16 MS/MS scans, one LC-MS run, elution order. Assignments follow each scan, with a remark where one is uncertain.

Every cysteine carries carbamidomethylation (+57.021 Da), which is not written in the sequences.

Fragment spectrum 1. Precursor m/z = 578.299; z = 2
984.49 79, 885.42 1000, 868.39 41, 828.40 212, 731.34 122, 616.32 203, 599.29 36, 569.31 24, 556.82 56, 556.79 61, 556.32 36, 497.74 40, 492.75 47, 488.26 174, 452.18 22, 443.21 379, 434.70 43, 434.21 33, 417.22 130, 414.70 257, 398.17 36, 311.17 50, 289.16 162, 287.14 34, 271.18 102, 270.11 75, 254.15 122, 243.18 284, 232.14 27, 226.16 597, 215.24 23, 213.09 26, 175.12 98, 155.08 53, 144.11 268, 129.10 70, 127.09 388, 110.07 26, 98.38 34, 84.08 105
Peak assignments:
175.12  y1 +R
232.14  y2 +G
289.16  y3 +G
417.22  y4 +Q
488.26  y5 +A
616.32  y6 +Q
731.34  y7 +D
828.40  y8 +P
414.70  y8²⁺
885.42  y9 +G
443.21  y9²⁺
984.49  y10 +V
492.75  y10²⁺
271.18  b2 +K[Carbamyl]V
599.29  y6-NH3
868.39  y9-NH3
434.21  y9-H2O²⁺
434.70  y9-NH3²⁺
254.15  b2-NH3
311.17  b3-NH3
144.11  a1
243.18  a2
127.09  internal GP-CO
155.08  internal GP
213.09  internal PD
270.11  internal GPD
398.17  internal GPDQ
Call: K[Carbamyl]VGPDQAQGGR (0.80); alternatively [Carbamyl]-KVGPDQAQGGR (0.10)
The fragments leave the site open.

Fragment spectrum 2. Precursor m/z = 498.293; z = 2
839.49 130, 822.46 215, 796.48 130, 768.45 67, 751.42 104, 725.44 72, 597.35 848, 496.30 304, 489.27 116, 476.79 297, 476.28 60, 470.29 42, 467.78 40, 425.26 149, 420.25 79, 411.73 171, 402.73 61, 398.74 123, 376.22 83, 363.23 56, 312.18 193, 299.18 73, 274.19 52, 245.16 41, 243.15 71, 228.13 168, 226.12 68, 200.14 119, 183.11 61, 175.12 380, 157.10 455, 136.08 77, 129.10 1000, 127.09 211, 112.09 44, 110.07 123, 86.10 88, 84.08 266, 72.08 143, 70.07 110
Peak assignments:
175.12  y1 +R
312.18  y2 +H
425.26  y3 +I
496.30  y4 +A
597.35  y5 +T
299.18  y5²⁺
768.45  y6 +K[Carbamyl]
839.49  y7 +A
420.25  y7²⁺
157.10  b2 +GV
228.13  b3 +A
751.42  y6-NH3
376.22  y6-NH3²⁺
822.46  y7-NH3
411.73  y7-NH3²⁺
129.10  a2
200.14  a3
243.15  internal AK[Carbamyl]
72.08  imm(V)
86.10  imm(L/I)
110.07  imm(H)
112.09  imm(R-NH3)
Call: GVAK[Carbamyl]TAIHR (0.90)

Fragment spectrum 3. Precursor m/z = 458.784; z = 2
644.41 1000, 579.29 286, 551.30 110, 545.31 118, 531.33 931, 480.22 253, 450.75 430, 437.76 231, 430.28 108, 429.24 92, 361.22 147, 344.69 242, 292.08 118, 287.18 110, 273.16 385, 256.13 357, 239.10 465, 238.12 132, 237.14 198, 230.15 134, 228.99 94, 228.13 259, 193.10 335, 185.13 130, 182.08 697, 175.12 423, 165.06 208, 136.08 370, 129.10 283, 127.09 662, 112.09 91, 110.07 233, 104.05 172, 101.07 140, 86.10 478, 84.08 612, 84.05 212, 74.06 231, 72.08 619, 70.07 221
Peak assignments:
175.12  y1 +R
361.22  y3 +VS
531.33  y5 +AV
644.41  y6 +I
273.16  b2 +TK[Carbamyl]
256.13  b2-NH3
74.06  a1
72.08  imm(V)
86.10  imm(L/I)
112.09  imm(R-NH3)
Call: TK[Carbamyl]IAVVSR (0.80); alternatively [Carbamyl]-TKIAVVSR (0.05)
The fragments leave the site open.

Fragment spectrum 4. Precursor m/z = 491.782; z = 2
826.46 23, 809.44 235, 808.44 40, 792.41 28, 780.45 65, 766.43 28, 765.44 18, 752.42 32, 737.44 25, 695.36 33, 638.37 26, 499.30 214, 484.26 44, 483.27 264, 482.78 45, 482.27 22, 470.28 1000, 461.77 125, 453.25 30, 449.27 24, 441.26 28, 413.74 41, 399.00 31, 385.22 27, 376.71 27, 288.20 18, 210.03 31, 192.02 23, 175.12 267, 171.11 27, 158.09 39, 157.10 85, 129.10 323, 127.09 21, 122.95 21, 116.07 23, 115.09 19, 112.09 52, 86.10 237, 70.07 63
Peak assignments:
175.12  y1 +R
288.20  y2 +L
499.30  y4 +PN
385.22  y6²⁺ +NR
413.74  y7²⁺ +G
157.10  b1 +[Carbamyl]-I
484.26  b4 +GNR
695.36  b6 +PN
808.44  b7 +L
158.09  y1-NH3
482.27  y4-NH3
638.37  y5-NH3
752.42  y6-NH3
376.71  y6-NH3²⁺
809.44  y7-NH3
129.10  a1
780.45  a7
482.78  prec-H2O²⁺
483.27  prec-NH3²⁺
70.07  imm(P)
86.10  imm(L/I)
112.09  imm(R-NH3)
Call: [Carbamyl]-IGNRPNLR (0.85)

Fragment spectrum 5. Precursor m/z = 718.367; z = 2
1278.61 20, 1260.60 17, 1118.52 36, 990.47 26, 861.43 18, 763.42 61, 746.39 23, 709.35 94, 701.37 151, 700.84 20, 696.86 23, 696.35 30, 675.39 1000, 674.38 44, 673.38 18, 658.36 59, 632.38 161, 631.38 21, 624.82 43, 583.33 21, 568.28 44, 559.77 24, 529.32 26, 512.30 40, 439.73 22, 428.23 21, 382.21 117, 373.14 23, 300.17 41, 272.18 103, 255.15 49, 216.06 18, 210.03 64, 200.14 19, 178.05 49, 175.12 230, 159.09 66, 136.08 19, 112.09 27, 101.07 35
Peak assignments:
175.12  y1 +R
529.32  y4 +PTR
763.42  y6 +YA
382.21  y6²⁺
439.73  y7²⁺ +D
568.28  y9²⁺ +QE
624.82  y10²⁺ +L
300.17  b2 +WL
428.23  b3 +Q
1260.60  b10
512.30  y4-NH3
583.33  y5-NH3
746.39  y6-NH3
861.43  y7-NH3
990.47  y8-NH3
1118.52  y9-NH3
559.77  y9-NH3²⁺
272.18  a2
709.35  prec-NH3²⁺
373.14  internal QED
101.07  imm(Q)
112.09  imm(R-NH3)
136.08  imm(Y)
159.09  imm(W)
Call: WLQEDYAPTRR isolated at M+1 (0.99)

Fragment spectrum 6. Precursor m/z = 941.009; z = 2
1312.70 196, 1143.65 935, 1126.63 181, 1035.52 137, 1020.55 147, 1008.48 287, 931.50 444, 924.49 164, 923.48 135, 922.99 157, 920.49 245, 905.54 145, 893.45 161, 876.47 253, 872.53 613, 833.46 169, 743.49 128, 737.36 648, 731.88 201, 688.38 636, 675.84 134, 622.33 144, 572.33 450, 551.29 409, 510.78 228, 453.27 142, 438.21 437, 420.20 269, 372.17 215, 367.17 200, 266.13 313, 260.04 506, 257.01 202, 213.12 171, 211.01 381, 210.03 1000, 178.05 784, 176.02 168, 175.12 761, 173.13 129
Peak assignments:
175.12  y1 +R
743.49  y6
872.53  y7 +E
1143.65  y10 +GVD
572.33  y10²⁺
876.47  y16²⁺
266.13  b3 +AGH
367.17  b4 +T
438.21  b5 +A
551.29  b6 +I
622.33  b7 +A
737.36  b8 +D
893.45  b10 +GV
1008.48  b11 +D
1126.63  y10-NH3
1312.70  y12-NH3
420.20  b5-H2O
931.50  prec-H2O²⁺
Call: AGHTAIADGVDEVTLRVR isolated at M+1 (0.99)

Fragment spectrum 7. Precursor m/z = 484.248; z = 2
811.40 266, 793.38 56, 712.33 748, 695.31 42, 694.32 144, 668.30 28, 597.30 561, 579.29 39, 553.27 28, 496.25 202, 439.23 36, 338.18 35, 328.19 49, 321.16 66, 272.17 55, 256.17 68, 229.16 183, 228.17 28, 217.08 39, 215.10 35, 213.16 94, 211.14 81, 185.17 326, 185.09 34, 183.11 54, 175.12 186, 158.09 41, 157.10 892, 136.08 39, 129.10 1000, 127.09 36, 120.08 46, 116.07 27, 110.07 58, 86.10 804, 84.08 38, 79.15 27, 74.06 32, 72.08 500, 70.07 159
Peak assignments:
175.12  y1 +R
338.18  y2 +Y
439.23  y3 +T
496.25  y4 +G
597.30  y5 +T
712.33  y6 +D
811.40  y7 +V
157.10  b1 +[Carbamyl]-L
256.17  b2 +V
158.09  y1-NH3
321.16  y2-NH3
579.29  y5-H2O
694.32  y6-H2O
129.10  a1
228.17  a2
215.10  internal VD
217.08  internal DT
72.08  imm(V)
74.06  imm(T)
86.10  imm(L/I)
136.08  imm(Y)
Call: [Carbamyl]-LVDTGTYR (0.85)

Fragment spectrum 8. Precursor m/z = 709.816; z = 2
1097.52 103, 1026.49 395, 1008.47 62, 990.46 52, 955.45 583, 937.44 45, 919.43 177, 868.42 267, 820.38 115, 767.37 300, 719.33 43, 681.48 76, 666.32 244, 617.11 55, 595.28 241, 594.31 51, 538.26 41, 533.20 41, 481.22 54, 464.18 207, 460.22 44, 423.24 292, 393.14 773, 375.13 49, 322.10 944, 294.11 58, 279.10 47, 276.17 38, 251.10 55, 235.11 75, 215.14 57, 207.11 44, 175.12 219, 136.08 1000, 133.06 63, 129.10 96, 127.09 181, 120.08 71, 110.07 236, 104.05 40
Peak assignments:
175.12  y1 +R
276.17  y2 +T
423.24  y3 +F
538.26  y4 +D
595.28  y5 +G
666.32  y6 +A
767.37  y7 +T
868.42  y8 +T
955.45  y9 +S
1026.49  y10 +A
1097.52  y11 +A
322.10  b2 +[Carbamyl]-DY
393.14  b3 +A
464.18  b4 +A
937.44  y9-H2O
1008.47  y10-H2O
375.13  b3-H2O
533.20  b5-H2O
294.11  a2
207.11  internal YA-CO
235.11  internal YA
120.08  imm(F)
136.08  imm(Y)
Call: [Carbamyl]-DYAASTTAGDFTR (0.85)

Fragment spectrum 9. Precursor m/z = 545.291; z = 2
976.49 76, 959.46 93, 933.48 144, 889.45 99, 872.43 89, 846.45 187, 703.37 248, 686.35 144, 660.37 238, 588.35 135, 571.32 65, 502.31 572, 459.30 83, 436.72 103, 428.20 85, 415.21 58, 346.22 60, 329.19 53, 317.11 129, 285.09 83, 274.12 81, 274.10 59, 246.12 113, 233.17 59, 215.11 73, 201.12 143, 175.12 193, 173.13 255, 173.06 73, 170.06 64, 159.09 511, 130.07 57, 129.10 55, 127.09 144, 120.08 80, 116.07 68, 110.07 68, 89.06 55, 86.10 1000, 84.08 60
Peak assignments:
175.12  y1 +R
346.22  y2 +K[Carbamyl]
459.30  y3 +I
588.35  y4 +E
703.37  y5 +D
889.45  y6 +W
976.49  y7 +S
201.12  b2 +LS
329.19  y2-NH3
571.32  y4-NH3
686.35  y5-NH3
872.43  y6-NH3
436.72  y6-NH3²⁺
959.46  y7-NH3
173.13  a2
246.12  internal SW-CO
274.12  internal SW
86.10  imm(L/I)
159.09  imm(W)
Call: LSWDEIK[Carbamyl]R (0.90)

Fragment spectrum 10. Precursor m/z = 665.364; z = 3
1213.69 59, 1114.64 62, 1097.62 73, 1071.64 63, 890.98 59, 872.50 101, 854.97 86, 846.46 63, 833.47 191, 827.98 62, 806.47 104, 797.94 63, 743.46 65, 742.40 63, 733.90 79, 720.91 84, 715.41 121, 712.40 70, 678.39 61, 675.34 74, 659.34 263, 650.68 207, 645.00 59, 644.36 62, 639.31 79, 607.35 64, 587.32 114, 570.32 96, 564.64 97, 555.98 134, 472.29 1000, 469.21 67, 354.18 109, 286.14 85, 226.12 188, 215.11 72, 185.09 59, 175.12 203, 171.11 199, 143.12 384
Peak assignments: -
Call: not identified

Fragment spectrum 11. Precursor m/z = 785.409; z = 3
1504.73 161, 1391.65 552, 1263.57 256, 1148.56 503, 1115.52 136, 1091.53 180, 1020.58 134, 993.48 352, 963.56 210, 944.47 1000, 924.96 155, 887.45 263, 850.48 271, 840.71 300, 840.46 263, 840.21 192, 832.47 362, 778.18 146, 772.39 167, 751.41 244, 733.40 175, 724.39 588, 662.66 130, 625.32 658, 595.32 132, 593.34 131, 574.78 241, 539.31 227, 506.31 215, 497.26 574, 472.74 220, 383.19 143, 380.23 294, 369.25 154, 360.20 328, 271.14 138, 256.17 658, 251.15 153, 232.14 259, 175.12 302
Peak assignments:
175.12  y1 +R
232.14  y2 +G
360.20  y3 +Q
497.26  y4 +H
625.32  y5 +Q
724.39  y6 +V
887.45  y7 +Y
944.47  y8 +G
472.74  y8²⁺
1091.53  y9 +F
1148.56  y10 +G
574.78  y10²⁺
1391.65  y13 +GAD
1504.73  y14 +I
924.96  y18²⁺
993.48  y19²⁺ +H
662.66  y19³⁺
256.17  b2 +[Carbamyl]-VI
369.25  b3 +I
506.31  b4 +H
593.34  b5 +S
751.41  b7 +GT
850.48  b8 +V
963.56  b9 +I
1020.58  b10 +G
733.40  b7-H2O
832.47  b8-H2O
251.15  internal IH
Call: [Carbamyl]-VIIHSGTVIGADGFGYVQHQGR (0.90)

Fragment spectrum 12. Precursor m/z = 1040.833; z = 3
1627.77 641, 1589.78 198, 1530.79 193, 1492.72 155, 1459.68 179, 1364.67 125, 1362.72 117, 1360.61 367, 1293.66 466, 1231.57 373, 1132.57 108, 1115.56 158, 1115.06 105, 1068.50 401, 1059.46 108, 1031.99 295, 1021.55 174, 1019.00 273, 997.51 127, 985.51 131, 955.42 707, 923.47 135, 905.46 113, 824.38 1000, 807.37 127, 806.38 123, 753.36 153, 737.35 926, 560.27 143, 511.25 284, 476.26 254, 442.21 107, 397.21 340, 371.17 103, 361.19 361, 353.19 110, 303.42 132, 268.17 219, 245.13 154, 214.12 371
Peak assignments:
397.21  y3 +SYK
511.25  y5 +GG
737.35  y7 +PE
955.42  y9 +MS
1068.50  y10 +L
1231.57  y11 +Y
1360.61  y12 +E
1459.68  y13 +V
1627.77  y15 +PA
214.12  b2 +NV
361.19  b3 +F
753.36  b7
923.47  b9 +AV
1364.67  b13
1492.72  b14 +Q
1589.78  b15 +P
806.38  b8-H2O
807.37  b8-NH3
905.46  b9-H2O
245.13  internal LM
268.17  internal PAV
371.17  internal NQQ
442.21  internal NQQA
560.27  internal PAVEY
Call: NVFYTGAAVNQQAQPAVEYLMSPEGGSYK isolated at M+1 (0.98)

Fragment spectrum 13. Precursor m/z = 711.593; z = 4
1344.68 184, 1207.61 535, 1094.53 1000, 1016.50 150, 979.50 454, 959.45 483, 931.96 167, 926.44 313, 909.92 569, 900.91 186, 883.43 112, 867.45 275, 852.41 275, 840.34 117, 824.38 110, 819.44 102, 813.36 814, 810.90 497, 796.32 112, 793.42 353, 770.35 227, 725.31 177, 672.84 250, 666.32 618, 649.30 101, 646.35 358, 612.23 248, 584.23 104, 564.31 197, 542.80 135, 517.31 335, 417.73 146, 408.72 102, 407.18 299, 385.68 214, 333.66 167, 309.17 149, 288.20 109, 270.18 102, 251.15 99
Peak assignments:
288.20  y2 +LR
517.31  y4 +TQ
646.35  y5 +E
793.42  y6 +F
979.50  y7 +W
1094.53  y8 +D
1207.61  y9 +I
1344.68  y10 +H
672.84  y10²⁺
852.41  y13²⁺ +TEE
909.92  y14²⁺ +D
959.45  y15²⁺ +V
309.17  b2 +HK[Carbamyl]
666.32  b5 +LED
333.66  b5²⁺
813.36  b6 +M[Oxidation]
407.18  b6²⁺
926.44  b7 +I
900.91  y14-H2O²⁺
649.30  b5-NH3
796.32  b6-NH3
251.15  internal HI
Call: HK[Carbamyl]LEDM[Oxidation]IVDTEEHIDWFETQLR (0.80); alternatively [Carbamyl]-HKLEDM[Oxidation]IVDTEEHIDWFETQLR (0.10)
The fragments leave the site open.

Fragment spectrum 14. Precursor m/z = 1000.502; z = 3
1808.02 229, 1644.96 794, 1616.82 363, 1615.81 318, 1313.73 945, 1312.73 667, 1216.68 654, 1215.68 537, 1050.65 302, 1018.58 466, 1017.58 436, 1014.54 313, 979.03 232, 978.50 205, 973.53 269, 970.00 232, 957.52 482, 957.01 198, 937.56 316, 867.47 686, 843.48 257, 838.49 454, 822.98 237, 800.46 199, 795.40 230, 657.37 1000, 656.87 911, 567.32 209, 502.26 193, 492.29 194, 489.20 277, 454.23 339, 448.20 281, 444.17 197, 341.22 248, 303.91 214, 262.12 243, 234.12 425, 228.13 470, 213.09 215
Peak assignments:
492.29  y4
1017.58  y9
1215.68  y11 +PT
1312.73  y12 +P
656.87  y12²⁺
978.50  y18²⁺
262.12  b2 +NF
448.20  b3 +W
970.00  y18-NH3²⁺
234.12  a2
657.37  y12²⁺ isotope
1018.58  y9 isotope
1216.68  y11 isotope
1313.73  y12 isotope
Call: NFWTGTAYTQGTIEN[Deamidated]PPTPSELVGLFR isolated at M+2 (0.45); alternatively NFWTGTAYTQGTIENPPTPSELVGLFR isolated at M+3 (0.35); alternatively NFWTGTAYTQ[Deamidated]GTIENPPTPSELVGLFR isolated at M+2 (0.10)
The 1 Da shift has two readings: isotope or deamidation.

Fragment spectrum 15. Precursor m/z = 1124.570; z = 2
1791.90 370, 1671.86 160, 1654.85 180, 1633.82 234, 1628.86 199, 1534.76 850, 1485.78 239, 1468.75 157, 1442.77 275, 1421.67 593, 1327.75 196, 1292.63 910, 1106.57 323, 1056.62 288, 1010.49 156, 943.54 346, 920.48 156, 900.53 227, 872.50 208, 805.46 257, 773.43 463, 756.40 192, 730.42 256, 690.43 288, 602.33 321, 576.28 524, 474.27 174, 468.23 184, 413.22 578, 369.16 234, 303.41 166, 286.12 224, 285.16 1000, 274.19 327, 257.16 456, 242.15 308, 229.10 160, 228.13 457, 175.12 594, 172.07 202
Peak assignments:
175.12  y1 +R
274.19  y2 +V
690.43  y6
805.46  y7 +D
920.48  y8 +D
1106.57  y9 +W
1292.63  y11 +GE
1421.67  y12 +E
1534.76  y13 +L
1633.82  y14 +V
1791.90  y16 +GT
1010.49  y18²⁺ +PM
228.13  b2 +LN
257.16  y2-NH3
229.10  internal PM
286.12  internal PMG
Call: LNPMGTVLEGEWDDVFAVVR isolated at M+1 (0.99)

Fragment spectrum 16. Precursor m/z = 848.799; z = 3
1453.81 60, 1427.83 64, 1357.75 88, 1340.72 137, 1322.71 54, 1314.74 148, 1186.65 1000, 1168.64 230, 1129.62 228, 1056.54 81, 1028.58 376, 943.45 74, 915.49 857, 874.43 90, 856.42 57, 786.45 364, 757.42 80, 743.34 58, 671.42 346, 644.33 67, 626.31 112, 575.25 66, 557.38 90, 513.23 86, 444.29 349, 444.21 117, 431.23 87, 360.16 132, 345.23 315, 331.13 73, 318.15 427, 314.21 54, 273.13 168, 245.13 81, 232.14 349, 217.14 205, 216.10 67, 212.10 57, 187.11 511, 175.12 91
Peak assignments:
175.12  y1 +R
232.14  y2 +G
345.23  y3 +L
444.29  y4 +V
557.38  y5 +I
671.42  y6 +N
786.45  y7 +D
915.49  y8 +E
1028.58  y9 +I
1129.62  y10 +T
1186.65  y11 +G
1357.75  y12 +K[Carbamyl]
187.11  b2 +SV
318.15  b3 +M
431.23  b4 +I
874.43  b8
1168.64  y11-H2O
1453.81  y13-NH3
743.34  b7-H2O
856.42  b8-H2O
943.45  b9-H2O
1056.54  b10-H2O
1340.72  b12-H2O
216.10  internal SQ
217.14  internal MI-CO
245.13  internal MI
314.21  internal LSL
331.13  internal DSQ
360.16  internal MID
444.21  internal IDSQ
Call: SVMIDSQLSLLK[Carbamyl]GTIEDNIVLGR (0.90)

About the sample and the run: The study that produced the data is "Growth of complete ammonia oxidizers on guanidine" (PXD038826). Taxonomy: Candidatus Nitrospira inopinata. Cells lysed in urea/thiourea, reduced with DTT, alkylated with iodoacetamide, trypsin digested, desalted on C18 ZipTips; nanoLC-MS on Q Exactive HF, Orbitrap MS 350-1550 m/z at 120,000 resolution. Peptides were generated by digestion with trypsin. Spectra were acquired by HCD fragmentation; the instrument was Q Exactive HF.